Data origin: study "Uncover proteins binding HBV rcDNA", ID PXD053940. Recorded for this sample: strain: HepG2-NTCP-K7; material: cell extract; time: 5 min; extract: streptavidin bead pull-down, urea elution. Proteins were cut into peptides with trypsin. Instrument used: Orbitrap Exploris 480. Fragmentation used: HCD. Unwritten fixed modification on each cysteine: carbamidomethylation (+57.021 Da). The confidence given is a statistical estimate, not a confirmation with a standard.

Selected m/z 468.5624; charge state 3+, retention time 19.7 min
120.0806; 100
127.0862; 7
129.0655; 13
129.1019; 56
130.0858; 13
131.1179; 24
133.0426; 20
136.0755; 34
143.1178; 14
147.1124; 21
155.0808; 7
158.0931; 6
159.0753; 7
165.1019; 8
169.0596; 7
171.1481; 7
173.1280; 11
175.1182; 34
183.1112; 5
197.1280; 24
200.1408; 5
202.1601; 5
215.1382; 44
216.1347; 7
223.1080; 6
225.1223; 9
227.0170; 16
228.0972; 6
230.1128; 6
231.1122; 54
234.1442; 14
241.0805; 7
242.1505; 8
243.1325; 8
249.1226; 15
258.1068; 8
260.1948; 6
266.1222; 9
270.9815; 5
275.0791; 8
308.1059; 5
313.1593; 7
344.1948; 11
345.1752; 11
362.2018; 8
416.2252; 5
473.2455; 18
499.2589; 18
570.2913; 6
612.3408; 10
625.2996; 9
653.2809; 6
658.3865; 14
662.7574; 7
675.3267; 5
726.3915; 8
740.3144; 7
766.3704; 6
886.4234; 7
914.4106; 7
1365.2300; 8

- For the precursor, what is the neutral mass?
  In daltons, 1402.665, from (m/z − 1.00728) × 3.

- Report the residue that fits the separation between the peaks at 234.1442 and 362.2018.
  Difference 128.0576, in line with glutamine (Q) (residue mass 128.0586).

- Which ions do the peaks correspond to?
  - imm F, 120.0806
- y1-H2O+, 129.1019
- y1-NH3+, 130.0858
- imm C(cam), 133.0426
- y1+, 147.1124
- y2-H2O+, 216.1347
- b2-NH3+, 225.1223
- y2+, 234.1442
- b2+, 242.1505
- y3-H2O+, 344.1948
- y3-NH3+, 345.1752
- y3+, 362.2018
- y4+, 499.2589
- y5+, 612.3408
- y6+, 726.3915
- y7+, 886.4234

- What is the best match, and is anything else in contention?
  IQEFCNLHQSK
Assignment confidence: very high, 99%